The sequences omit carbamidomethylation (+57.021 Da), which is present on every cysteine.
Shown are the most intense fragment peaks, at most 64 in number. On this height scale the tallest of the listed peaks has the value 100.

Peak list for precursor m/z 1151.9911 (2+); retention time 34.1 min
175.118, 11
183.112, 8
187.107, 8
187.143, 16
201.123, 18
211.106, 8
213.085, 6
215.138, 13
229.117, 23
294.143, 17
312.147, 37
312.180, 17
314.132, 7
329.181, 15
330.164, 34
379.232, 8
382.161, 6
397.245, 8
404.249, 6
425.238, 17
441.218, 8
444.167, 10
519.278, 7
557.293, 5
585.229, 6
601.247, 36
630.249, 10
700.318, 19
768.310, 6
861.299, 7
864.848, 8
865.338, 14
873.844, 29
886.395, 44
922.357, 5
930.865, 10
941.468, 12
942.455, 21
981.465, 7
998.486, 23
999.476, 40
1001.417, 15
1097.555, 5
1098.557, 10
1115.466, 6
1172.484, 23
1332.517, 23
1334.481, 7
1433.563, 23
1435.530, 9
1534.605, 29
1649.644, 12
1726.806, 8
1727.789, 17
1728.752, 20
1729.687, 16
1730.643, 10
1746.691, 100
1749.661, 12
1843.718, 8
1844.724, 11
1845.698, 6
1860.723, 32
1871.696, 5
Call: EVTINPDTTCGNDWVCEHR
Probability correct: 0.99
PTMs: only the fixed ones
Chemical formula: C94H143N29O35S2
Bonds covered: 17 of 18
Neutral mass: 2301.968 Da
Order not fixed by the main ion series: E1-V2
Peak annotations:
  1746.691 y14
  886.395 y6
  601.247 y4
  330.164 b3
  1860.723 y15
  1534.605 y12
  873.844 y14^2+
  229.117 b2
  1433.563 y11
  1172.484 y9
  1332.517 y10
  700.318 y5
  201.123 a2
  312.180 y2
  425.238 b4-18
  1729.687 y14-17
  187.143 int TI-28
  1001.417 y7
  329.181 int TIN
  865.338 y14-17^2+
  215.138 int TI
  1649.644 y13
  175.118 y1
  1844.724 b16-18
  930.865 y15^2+
  864.848 y14-18^2+
  1843.718 y15-17
  211.106 b2-18
  441.218 y3
  314.132 int PDT
  213.085 int PD
  1115.466 y8
  922.357 y15-17^2+
  557.293 b5

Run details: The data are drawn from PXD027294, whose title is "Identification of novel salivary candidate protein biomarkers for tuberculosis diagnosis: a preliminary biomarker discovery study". Species: Homo sapiens. The peptides result from digestion with trypsin. The instrument in this experiment was Q Exactive; ions were fragmented by HCD.